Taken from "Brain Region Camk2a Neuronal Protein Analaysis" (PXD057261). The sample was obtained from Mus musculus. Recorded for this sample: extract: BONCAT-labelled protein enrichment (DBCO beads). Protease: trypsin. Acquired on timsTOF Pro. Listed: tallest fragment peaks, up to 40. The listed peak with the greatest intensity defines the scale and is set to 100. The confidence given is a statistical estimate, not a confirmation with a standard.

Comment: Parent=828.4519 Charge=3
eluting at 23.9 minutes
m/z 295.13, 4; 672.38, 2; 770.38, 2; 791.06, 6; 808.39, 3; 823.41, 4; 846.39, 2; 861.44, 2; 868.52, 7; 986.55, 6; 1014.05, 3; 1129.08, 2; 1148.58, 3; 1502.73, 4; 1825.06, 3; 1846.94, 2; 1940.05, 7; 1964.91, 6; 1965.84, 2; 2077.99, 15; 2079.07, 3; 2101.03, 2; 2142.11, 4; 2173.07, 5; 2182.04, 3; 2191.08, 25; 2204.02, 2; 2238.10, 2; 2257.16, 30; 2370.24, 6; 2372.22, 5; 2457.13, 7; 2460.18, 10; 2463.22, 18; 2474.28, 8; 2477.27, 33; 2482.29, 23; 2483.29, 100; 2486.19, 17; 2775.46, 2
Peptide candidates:
1. ILDDSDSNTSVVQKLPVPLESVK (good)
Chemical formula: C108H183N27O39 | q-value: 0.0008 | Precursor neutral mass: 2482.334 Da
Fragment matches:
m/z 295.13, 4 <?>; 672.38, 2 <y6>; 770.38, 2 <?>; 791.06, 6 <?>; 808.39, 3 <?>; 823.41, 4 <?>; 846.39, 2 <?>; 861.44, 2 <?>; 868.52, 7 <y8>; 986.55, 6 <?>; 1014.05, 3 <y19++>; 1129.08, 2 <y21++>; 1148.58, 3 <?>; 1502.73, 4 <b14>; 1825.06, 3 <y17>; 1846.94, 2 <?>; 1940.05, 7 <y18>; 1964.91, 6 <?>; 1965.84, 2 <?>; 2077.99, 15 <?>; 2079.07, 3 <?>; 2101.03, 2 <?>; 2142.11, 4 <y20>; 2173.07, 5 <?>; 2182.04, 3 <?>; 2191.08, 25 <?>; 2204.02, 2 <?>; 2238.10, 2 <?>; 2257.16, 30 <y21>; 2370.24, 6 <y22>; 2372.22, 5 <?>; 2457.13, 7 <?>; 2460.18, 10 <?>; 2463.22, 18 <?>; 2474.28, 8 <?>; 2477.27, 33 <?>; 2482.29, 23 <?>; 2483.29, 100 <?>; 2486.19, 17 <?>; 2775.46, 2 <?>